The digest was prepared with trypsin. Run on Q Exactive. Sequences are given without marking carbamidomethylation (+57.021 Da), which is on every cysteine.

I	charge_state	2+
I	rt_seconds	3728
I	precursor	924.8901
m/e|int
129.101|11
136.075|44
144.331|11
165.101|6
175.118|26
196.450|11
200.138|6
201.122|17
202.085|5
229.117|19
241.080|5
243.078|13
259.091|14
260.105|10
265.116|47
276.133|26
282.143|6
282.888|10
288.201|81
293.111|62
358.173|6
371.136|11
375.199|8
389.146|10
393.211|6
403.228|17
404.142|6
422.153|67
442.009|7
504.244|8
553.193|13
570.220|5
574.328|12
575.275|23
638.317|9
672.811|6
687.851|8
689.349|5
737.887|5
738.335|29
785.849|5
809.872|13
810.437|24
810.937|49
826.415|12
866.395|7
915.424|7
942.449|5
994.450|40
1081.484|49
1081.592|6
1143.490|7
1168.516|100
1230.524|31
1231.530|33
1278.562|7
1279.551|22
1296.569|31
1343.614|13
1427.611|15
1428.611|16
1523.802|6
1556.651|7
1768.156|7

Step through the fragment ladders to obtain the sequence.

Given a precursor m/z of 924.8901 and a charge of 2+, the neutral mass equals 1847.766 Da.

Start at 19.018 (water plus a proton) and follow the y series from the C-terminus:
y1 175.118: +156.100 = R
y2 288.201: +113.083 = L/I
y3 403.228: +115.027 = D
y5 575.275: +172.047 = a gap that could be D + G
y6 738.335: +163.060 = Y
y7 866.395: +128.060 = Q
y(n) 994.450: +128.055 = a gap that could be Q, or A + G
y(n) 1081.484: +87.034 = S
y(n) 1168.516: +87.032 = S
y(n) 1296.569: +128.053 = Q
y(n) 1427.611: +131.042 = M
y(n) 1556.651: +129.040 = E
Remainder from the last y ion to MH+: 292.12 = a gap that could be E + Y

b series, reading in from the N-terminus, initial value a proton (1.007):
b2 293.111: +292.104 = a gap that could be E + Y
b3 422.153: +129.042 = E
b4 553.193: +131.040 = M

Putting the steps together: [gap 292.104]EMQSS[gap 128.055]QY[gap 172.047]DLR. This is not a full sequence. I and L are not distinguished.

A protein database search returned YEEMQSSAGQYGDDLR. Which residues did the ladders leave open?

The gap of 292.104 is YE, calculated 292.106.
The gap of 128.055 is AG, calculated 128.059.
The gap of 172.047 is GD, calculated 172.048.
Its calculated mass is 1847.763 Da, and the precursor gives 1847.766.

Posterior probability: 99%
Marked peaks: y_1+ +R at 175.118 | y_2+ +L at 288.201 | y_3+ +D at 403.228 | y_5+ +GD at 575.275 | y_6+ +Y at 738.335 | y_7+ +Q at 866.395 | y_9+ +AG at 994.450 | y_10+ +S at 1081.484 | y_11+ +S at 1168.516 | y_12+ +Q at 1296.569 | y_13+ +M at 1427.611 | y_14+ +E at 1556.651 | b_2+ +YE at 293.111 | b_3+ +E at 422.153 | b_4+ +M at 553.193 | y_12-H2O+ at 1278.562 | y_12-NH3+ at 1279.551 | b_3-H2O+ at 404.142 | a_2+ at 265.116 | int DL-CO at 201.122 | int DL at 229.117 | int EE-H2O at 241.080 | int EE at 259.091 | int MQ at 260.105 | int EMQ-H2O at 371.136 | int EMQ at 389.146 | imm(Y) at 136.075 | y_13+ iso1 at 1428.611